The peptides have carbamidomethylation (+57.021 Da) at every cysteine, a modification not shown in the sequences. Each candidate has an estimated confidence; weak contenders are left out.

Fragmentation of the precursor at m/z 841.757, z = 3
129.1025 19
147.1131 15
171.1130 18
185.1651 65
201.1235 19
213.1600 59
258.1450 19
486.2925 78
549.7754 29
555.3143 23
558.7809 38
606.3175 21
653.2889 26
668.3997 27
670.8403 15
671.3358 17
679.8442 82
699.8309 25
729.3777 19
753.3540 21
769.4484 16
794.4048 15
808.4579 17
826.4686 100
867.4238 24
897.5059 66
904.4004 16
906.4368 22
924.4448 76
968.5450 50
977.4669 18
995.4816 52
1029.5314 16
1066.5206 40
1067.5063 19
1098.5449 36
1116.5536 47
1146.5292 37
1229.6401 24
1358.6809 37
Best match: IVSGDKSLNDSIEVAAGTLS[Phospho]PLEK
Posterior probability: 0.99
Mods: phosphorylation on S20; Molecular formula: C105H180N27O42P; Intensity explained: 90%; Taxon: Arabidopsis thaliana; Precursor neutral mass: 2522.249 Da; Order not shown by the fragments: I1-V2, S3-D10, T18-L19, P21-E23
Labelled peaks: 129.1025 = y1-H2O, 147.1131 = y1, 171.1130 = VA internal, 185.1651 = a2, 201.1235 = SL internal, 213.1600 = b2, 258.1450 = y2-H2O, 486.2925 = y4, 549.7754 = b11-H2O++, 555.3143 = y5-H3PO4, 558.7809 = b11++, 606.3175 = b12-H2O++, 653.2889 = y5, 668.3997 = y6-H3PO4, 670.8403 = b13-H2O++, 671.3358 = b13-NH3++, 679.8442 = b13++, 729.3777 = b14++, 769.4484 = y7-H3PO4, 826.4686 = y8-H3PO4, 867.4238 = y7, 897.5059 = y9-H3PO4, 906.4368 = y8-H2O, 924.4448 = y8, 968.5450 = y10-H3PO4, 977.4669 = y9-H2O, 995.4816 = y9, 1029.5314 = b10, 1066.5206 = y10, 1067.5063 = y10 iso1, 1098.5449 = b11-H2O, 1116.5536 = b11, 1229.6401 = b12, 1358.6809 = b13

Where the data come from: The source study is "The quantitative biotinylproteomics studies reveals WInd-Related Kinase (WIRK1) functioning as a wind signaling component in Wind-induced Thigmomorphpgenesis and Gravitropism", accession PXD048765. Organism of origin: Arabidopsis thaliana. Experimental condition: material: aerial parts; treatment: wind 4 m/s for 5 min; genotype: MKK2-TurboID transgenic. Recorded on Orbitrap Fusion Lumos.